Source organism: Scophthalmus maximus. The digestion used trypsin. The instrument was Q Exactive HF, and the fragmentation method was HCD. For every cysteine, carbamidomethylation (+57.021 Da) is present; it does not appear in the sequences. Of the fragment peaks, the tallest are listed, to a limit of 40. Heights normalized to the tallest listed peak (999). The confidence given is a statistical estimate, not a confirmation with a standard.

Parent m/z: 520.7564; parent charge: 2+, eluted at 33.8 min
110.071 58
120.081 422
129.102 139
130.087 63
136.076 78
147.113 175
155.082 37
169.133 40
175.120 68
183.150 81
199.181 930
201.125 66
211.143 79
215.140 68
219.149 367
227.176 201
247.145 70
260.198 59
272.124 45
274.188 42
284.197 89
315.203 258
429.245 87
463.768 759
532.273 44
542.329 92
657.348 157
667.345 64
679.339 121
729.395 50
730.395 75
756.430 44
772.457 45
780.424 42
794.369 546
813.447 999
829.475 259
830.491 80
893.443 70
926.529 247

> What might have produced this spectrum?
* FVDFEEVR: 99%

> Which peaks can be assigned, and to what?
120.081 -> Imm-F, 175.120 -> y1, 219.149 -> a2, 247.145 -> b2, 274.188 -> y2, 532.273 -> y4, 679.339 -> y5, 794.369 -> y6, 893.443 -> y7
Probably co-isolated: IIGVDINPAK [z=2] - 147.113 -> y1, 227.176 -> b2, 284.197 -> b3, 315.203 -> y3, 429.245 -> y4, 542.329 -> y5, 756.430 -> y7, 813.447 -> y8, 926.529 -> y9